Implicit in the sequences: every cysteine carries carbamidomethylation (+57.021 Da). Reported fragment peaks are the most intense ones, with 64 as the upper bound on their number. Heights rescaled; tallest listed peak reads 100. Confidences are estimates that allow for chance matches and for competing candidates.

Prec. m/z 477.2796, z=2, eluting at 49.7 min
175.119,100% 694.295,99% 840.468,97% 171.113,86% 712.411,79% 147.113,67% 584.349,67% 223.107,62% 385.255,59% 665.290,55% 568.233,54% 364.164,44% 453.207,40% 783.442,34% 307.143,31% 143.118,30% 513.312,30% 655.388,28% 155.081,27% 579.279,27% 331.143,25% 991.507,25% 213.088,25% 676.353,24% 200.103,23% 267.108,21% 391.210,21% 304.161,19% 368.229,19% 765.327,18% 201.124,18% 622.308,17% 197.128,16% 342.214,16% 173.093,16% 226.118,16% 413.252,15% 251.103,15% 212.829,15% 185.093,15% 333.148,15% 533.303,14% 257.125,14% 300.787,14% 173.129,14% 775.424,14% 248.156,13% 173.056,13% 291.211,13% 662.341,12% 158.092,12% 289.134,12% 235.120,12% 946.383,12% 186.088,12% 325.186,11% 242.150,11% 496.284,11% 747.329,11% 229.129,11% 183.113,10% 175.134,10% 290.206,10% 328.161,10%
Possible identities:
1. LGAGAAQPLR, high
Modifications: none
Chemical formula: C41H72N14O12
Mass error: -0.8 ppm
Share of listed intensity explained: 41%
Bonds covered: 8 of 9
Measured neutral mass: 952.545 Da
Termini: one end was not made by the enzyme
Marked peaks: 175.12 y1, 840.47 y9, 171.11 b2, 712.41 y7, 584.35 y5, 385.26 y3, 783.44 y8, 143.12 a2, 513.31 y4, 655.39 y6, 200.10 internal AGA, 368.23 y3-NH3, 257.13 internal GAGA, 158.09 y1-NH3, 186.09 internal GAG, 242.15 b3, 496.28 y4-NH3, 328.16 internal GAAQ

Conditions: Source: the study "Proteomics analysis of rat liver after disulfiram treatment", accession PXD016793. Organism of origin: Rattus norvegicus. Recorded for this sample: strain: Sprague-Dawley; material: liver; treatment: none (standard diet alone); dose: 0 mg/kg body weight; medium: standard diet; time: 12 weeks. Peptides were generated by digestion with trypsin. Spectra were acquired by HCD fragmentation; the instrument was Q Exactive.